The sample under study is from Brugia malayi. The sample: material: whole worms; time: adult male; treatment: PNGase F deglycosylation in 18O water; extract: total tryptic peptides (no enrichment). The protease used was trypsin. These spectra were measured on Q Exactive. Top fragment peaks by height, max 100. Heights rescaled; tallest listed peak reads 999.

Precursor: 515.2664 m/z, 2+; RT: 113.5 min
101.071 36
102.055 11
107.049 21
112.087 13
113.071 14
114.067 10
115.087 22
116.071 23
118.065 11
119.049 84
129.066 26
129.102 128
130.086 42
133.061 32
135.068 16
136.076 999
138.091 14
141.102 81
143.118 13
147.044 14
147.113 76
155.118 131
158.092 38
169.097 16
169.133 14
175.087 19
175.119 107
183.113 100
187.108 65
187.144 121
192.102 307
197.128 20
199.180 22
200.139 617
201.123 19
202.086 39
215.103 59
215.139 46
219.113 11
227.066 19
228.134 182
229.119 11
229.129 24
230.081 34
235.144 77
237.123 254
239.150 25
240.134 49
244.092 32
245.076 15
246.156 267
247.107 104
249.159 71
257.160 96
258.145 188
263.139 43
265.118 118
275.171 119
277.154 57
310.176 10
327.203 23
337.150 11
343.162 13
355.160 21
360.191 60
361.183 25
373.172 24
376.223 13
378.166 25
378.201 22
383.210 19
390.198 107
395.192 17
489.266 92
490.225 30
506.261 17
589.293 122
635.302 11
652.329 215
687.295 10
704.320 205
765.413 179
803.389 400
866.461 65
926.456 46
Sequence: YTIYVDQK (99%)
Mods: none | Elemental formula: C48H72N10O15 | Theoretical neutral mass: 1028.5179 Da | Precursor error: +0.4 ppm | Matched intensity: 43% | Bond coverage: 7 of 7 | Protein match: Galectin (Bma-lec-2, A0A0H5S1P8) | Protein positions: 106-113 | Organism: Brugia malayi | Measured neutral mass: 1028.518 Da | Order not shown by the fragments: none
Assigned peaks: 101.07 = imm. Q; 129.10 = y1-H2O; 130.09 = y1-NH3; 136.08 = imm. Y; 147.11 = y1; 237.12 = a2; 247.11 = b2-H2O; 257.16 = y2-H2O; 258.15 = y2-NH3; 265.12 = b2; 275.17 = y2; 343.16 = int. VDQ; 360.19 = b3-H2O; 373.17 = y3-NH3; 376.22 = int. IYV; 378.17 = int. YVD; 378.20 = b3; 383.21 = y6 2+; 390.20 = y3; 489.27 = y4; 506.26 = precursor-H2O 2+; 635.30 = y5-NH3; 652.33 = y5; 765.41 = y6; 866.46 = y7
Looks chimeric with: NIVDVEDAR (2+), giving 175.12 = y1; 228.13 = b2; 246.16 = y2; 327.20 = b3; 361.18 = y3; 490.23 = y4; 589.29 = y5; 704.32 = y6; 803.39 = y7